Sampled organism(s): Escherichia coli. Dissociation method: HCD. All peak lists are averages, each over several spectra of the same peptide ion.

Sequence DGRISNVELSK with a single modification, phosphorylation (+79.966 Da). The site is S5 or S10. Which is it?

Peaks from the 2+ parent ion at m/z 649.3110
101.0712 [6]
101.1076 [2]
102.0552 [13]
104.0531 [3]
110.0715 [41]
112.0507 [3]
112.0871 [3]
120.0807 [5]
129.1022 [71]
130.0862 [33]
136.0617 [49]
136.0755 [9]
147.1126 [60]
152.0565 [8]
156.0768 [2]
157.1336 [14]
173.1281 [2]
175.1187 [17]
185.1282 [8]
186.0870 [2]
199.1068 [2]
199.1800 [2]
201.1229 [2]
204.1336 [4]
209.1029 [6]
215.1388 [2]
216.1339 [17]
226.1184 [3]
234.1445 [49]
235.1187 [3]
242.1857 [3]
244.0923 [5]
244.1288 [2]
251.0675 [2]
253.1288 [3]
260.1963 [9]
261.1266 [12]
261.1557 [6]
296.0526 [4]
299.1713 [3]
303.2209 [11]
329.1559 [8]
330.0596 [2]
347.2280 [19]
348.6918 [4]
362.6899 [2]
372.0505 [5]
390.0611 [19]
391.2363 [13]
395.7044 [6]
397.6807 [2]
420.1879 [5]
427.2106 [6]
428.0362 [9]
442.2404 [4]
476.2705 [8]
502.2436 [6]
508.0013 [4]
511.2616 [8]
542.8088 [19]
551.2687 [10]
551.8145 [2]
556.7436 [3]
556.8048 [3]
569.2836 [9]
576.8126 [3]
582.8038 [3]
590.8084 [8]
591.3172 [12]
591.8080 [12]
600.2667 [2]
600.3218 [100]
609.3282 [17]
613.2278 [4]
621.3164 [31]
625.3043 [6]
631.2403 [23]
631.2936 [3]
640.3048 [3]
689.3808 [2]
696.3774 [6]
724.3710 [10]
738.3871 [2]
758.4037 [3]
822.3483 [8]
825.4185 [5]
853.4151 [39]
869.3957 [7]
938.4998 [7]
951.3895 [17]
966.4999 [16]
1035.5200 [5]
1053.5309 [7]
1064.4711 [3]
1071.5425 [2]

The position is S5, as in DGRIS[Phospho]NVELSK. y2+ at 234.1445, y3+ at 347.2280 and b8+ at 951.3895: consistent with S5, not with S10.

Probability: 99%
Marked peaks: {"imm K": 101.1076, "imm E": 102.0552, "imm R-NH3": 112.0871, "y1-H2O+": 129.1022, "y1-NH3+": 130.0862, "y1+": 147.1126, "int LS-CO": 173.1281, "int LS": 201.1229, "y2-H2O+": 216.1339, "y2+": 234.1445, "b3+": 329.1559, "y3+": 347.2280, "b7-H3PO4++": 362.6899, "b8-H3PO4++": 427.2106, "b4+": 442.2404, "y4+": 476.2705, "b5-H3PO4+": 511.2616, "y10-H3PO4++": 542.8088, "prec-H3PO4++": 600.3218, "b6-H3PO4+": 625.3043, "prec-H2O++": 640.3048, "y6+": 689.3808, "b7-H3PO4+": 724.3710, "y7-H3PO4+": 758.4037, "b7+": 822.3483, "b8-H3PO4+": 853.4151, "b8+": 951.3895, "b9-H3PO4+": 966.4999, "b10-H3PO4+": 1053.5309, "b9+": 1064.4711}